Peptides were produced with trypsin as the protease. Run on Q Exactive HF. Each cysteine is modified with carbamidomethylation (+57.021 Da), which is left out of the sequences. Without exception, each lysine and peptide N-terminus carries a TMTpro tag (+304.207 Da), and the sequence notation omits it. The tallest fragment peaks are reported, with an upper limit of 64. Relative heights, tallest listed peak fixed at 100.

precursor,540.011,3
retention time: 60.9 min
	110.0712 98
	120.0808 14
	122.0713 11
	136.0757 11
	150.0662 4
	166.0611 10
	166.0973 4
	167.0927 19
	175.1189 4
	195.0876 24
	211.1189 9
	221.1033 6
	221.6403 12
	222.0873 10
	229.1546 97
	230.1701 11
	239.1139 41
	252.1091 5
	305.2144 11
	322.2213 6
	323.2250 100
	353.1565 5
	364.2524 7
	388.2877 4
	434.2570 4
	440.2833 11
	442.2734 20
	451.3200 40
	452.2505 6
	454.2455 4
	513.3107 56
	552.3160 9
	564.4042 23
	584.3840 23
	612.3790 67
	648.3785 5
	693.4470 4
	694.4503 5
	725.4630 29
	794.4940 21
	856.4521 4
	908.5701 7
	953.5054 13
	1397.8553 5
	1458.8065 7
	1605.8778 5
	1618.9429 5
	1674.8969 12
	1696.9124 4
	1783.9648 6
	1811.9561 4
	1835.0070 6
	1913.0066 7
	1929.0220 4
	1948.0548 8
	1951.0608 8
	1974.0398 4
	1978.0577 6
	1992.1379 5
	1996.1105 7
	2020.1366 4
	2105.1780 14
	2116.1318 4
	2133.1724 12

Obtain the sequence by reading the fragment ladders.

The neutral mass of the precursor (m/z 540.011, 3+) is 1617.011 Da.

Take water plus a proton (19.018) as the start and read the y series from the C-terminus:
y1 451.3200: +432.3022 = K(+304.21)
y2 564.4042: +113.0842 = L/I
y3 693.4470: +129.0428 = E
y4 794.4940: +101.0470 = T
From the final y ion to the whole peptide (MH+): 823.52 = a gap that could be K(+304.21) + S, after taking off the terminal +304.21

b ions, from the N-terminus, starting at a proton (1.007):
b1 442.2734: +441.2661 = H with the terminal +304.21
b2 513.3107: +71.0373 = A
b3 612.3790: +99.0683 = V
b4 725.4630: +113.0840 = L/I

Between the cleavages of b 725.4630 and y 794.4940, by the precursor mass: 99.07 = V

The matched sequence, HAVLVTELK, has a theoretical mass of 1617.011 Da. The masses do not tell L from I, so that choice is not read from the ladders.

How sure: 99%
Fragment matches: 110.0712 -> H immonium | 221.6403 -> b1(2+) | 305.2144 -> tag ion | 442.2734 -> b1 | 451.3200 -> y1 | 513.3107 -> b2 | 564.4042 -> y2 | 584.3840 -> a3 | 612.3790 -> b3 | 693.4470 -> y3 | 725.4630 -> b4 | 794.4940 -> y4